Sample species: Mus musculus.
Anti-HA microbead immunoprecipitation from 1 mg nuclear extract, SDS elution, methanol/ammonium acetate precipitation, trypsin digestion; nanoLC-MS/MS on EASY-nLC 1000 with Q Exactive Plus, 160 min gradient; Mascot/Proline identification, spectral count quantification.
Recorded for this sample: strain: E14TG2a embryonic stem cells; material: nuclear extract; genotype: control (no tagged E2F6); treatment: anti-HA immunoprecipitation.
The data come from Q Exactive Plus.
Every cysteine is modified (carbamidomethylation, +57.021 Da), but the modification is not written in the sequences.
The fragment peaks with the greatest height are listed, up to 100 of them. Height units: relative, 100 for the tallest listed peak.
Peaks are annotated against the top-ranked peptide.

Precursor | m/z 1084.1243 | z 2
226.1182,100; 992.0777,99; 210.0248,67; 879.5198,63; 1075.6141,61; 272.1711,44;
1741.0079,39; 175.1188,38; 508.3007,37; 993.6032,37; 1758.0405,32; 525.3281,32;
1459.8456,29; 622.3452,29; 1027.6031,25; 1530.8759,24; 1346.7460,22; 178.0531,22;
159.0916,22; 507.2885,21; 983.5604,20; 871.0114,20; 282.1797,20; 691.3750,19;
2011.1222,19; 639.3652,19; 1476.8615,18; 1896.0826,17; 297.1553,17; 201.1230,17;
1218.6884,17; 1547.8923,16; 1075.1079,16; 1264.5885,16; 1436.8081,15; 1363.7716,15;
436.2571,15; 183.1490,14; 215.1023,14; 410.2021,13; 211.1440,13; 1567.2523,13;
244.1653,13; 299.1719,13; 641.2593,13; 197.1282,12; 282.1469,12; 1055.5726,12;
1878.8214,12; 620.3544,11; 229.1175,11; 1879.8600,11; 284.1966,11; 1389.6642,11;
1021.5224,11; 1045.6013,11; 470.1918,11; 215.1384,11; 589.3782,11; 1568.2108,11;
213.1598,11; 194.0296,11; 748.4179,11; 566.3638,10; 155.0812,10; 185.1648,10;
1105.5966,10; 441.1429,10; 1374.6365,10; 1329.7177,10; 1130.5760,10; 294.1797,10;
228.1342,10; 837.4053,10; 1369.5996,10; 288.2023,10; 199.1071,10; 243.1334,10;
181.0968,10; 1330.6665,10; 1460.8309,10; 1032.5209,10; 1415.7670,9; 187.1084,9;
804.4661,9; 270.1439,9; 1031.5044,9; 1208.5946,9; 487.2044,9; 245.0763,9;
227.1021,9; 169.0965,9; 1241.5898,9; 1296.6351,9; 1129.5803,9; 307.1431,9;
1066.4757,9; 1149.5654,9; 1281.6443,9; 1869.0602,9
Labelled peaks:
175.1188	y1
272.1711	y2
525.3281	y4
639.3652	y5
993.6032	y8
1363.7716	y11
1476.8615	y12
1547.8923	y13
1758.0405	y15
879.5198	y15++
992.0777	y17++
1027.6031	y18++
282.1469	b3
410.2021	b4
620.3544	b6
691.3750	b7
804.4661	b8
1045.6013	b10
1415.7670	b13
1896.0826	b17
508.3007	y4-NH3
622.3452	y5-NH3
1105.5966	y9-NH3
1218.6884	y10-NH3
1346.7460	y11-NH3
1459.8456	y12-NH3
1530.8759	y13-NH3
1741.0079	y15-NH3
871.0114	y15-NH3++
1869.0602	y16-NH3
983.5604	y17-NH3++
1075.1079	parent-H2O++
1075.6141	parent-NH3++
169.0965	internal-AP
183.1490	internal-PL-CO
211.1440	internal-PL
215.1384	internal-LE-CO
226.1182	internal-PQ
228.1342	internal-LN
243.1334	internal-LE
282.1797	internal-PLA
297.1553	internal-APQ
436.2571	internal-PQPL
507.2885	internal-PQPLA
1460.8309	y12-NH3 isotope
Putative peptide: [Acetyl]-AAPQPLALQLEQLLNPRPR
Est. probability: 99%
Modified residues: acetylation on the N-terminus | Monoisotopic mass: 2166.2273 Da | Explained intensity: 63% | Organism: Mus musculus | Observed mass: 2166.234 Da